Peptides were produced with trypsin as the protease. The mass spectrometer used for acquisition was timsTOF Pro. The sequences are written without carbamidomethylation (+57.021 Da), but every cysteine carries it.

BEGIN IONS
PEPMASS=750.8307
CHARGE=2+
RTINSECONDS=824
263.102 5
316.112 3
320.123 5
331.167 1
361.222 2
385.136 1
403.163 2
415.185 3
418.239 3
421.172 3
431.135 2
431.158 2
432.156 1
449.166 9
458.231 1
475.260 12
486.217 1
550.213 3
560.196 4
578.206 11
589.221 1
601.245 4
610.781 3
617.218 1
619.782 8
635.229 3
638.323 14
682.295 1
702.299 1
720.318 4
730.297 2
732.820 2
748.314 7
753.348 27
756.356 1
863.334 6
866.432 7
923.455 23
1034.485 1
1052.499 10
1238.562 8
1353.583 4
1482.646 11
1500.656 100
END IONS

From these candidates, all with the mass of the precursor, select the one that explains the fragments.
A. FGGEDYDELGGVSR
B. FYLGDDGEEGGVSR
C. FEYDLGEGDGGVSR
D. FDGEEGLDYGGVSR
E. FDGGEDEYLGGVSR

The answer is D, FDGEEGLDYGGVSR. Looking at matched b and y ions, we get 4 for A, 4 for B, 4 for C, 18 for D and 8 for E.

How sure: 99%
Peak annotations: [(263.102, "b2"), (316.112, "GEE internal"), (320.123, "b3"), (361.222, "y3"), (418.239, "y4"), (421.172, "a4"), (431.158, "b4-H2O"), (449.166, "b4"), (458.231, "y5-NH3"), (475.260, "y5"), (550.213, "a5"), (560.196, "b5-H2O"), (578.206, "b5"), (610.781, "y12-H2O²⁺"), (617.218, "b6-H2O"), (619.782, "y12²⁺"), (635.229, "b6"), (638.323, "y6"), (720.318, "a7"), (730.297, "b7-H2O"), (748.314, "b7"), (753.348, "y7"), (863.334, "b8"), (866.432, "y8"), (923.455, "y9"), (1034.485, "y10-H2O"), (1052.499, "y10"), (1238.562, "y12"), (1353.583, "y13"), (1500.656, "prec")]